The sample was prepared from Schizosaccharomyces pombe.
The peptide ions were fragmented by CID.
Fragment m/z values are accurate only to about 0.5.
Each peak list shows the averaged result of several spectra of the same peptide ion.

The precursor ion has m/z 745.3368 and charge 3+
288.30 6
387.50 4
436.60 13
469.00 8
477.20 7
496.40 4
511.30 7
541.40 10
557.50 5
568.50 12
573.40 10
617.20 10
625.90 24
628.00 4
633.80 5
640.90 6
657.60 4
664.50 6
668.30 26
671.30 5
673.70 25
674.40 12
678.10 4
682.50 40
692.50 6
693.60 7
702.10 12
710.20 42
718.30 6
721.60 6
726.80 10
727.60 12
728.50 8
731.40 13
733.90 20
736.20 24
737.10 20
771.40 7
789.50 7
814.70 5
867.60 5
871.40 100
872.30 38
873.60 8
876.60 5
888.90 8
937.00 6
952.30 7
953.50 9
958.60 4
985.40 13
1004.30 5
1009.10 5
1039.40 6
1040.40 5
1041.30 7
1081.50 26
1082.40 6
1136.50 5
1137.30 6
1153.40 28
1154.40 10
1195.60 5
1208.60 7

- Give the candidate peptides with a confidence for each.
  VTPQM(+15.99)ESYSNPIPDYYGEK - very strong, 99%

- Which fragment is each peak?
  y4: 496.40
y7: 871.40
y9: 1081.50
y9 2+: 541.40
y10: 1195.60
b5: 573.40
b6: 702.10
b7: 789.50
b8: 952.30
b9: 1039.40
b10: 1153.40
b11 2+: 625.90
b12 2+: 682.50
b7-H2O: 771.40
b10-H2O 2+: 568.50
a6: 674.40
y7 isotope: 872.30
y9 isotope: 1082.40
b10 isotope: 1154.40